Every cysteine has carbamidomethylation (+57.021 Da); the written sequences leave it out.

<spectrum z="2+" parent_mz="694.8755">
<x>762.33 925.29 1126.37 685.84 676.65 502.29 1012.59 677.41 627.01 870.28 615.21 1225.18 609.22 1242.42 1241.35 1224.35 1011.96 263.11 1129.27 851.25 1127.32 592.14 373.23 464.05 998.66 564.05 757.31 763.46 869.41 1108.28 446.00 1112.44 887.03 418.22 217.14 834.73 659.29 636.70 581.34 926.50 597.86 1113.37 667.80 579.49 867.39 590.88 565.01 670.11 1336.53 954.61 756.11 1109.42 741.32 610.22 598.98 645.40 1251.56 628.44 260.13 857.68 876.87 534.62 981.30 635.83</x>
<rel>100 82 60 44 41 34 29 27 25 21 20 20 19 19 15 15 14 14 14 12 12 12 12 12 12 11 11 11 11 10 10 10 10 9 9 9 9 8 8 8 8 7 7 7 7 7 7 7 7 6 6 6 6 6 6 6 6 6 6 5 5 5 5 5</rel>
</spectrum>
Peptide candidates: {"FDNSYFLELLK": 0.90, "FDNSYFIELLK": 0.05}
I/L variants: identical fragment masses.
Modified residues: none | Molecular formula: C67H97N13O19 | Error: +24.5 ppm
Annotated peaks (first sequence): 762.33 = y6 | 925.29 = y7 | 1126.37 = y9 | 685.84 = precursor-H2O^2 | 502.29 = y4 | 1012.59 = y8 | 627.01 = b5 | 870.28 = b7-NH3 | 615.21 = y5 | 1242.42 = b10 | 1241.35 = y10 | 1224.35 = b10-H2O or y10-NH3 | 263.11 = b2 | 1129.27 = b9 | 1127.32 = y9 M+1 | 373.23 = y3 | 464.05 = b4 | 763.46 = y6 M+1 | 446.00 = b4-H2O | 1112.44 = b9-NH3 | 887.03 = b7 | 1113.37 = b9-NH3 M+1 | 756.11 = b6-H2O | 260.13 = y2

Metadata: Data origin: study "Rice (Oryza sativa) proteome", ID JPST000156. The sample was taken from Oryza sativa. Recorded for this sample: material: undifferentiated cultured cells; extract: tryptic digest; fraction: SCX fraction 5. The peptides result from digestion with trypsin. Recorded on LTQ Orbitrap. Fragments were measured at unit resolution, so match them within 0.5 m/z.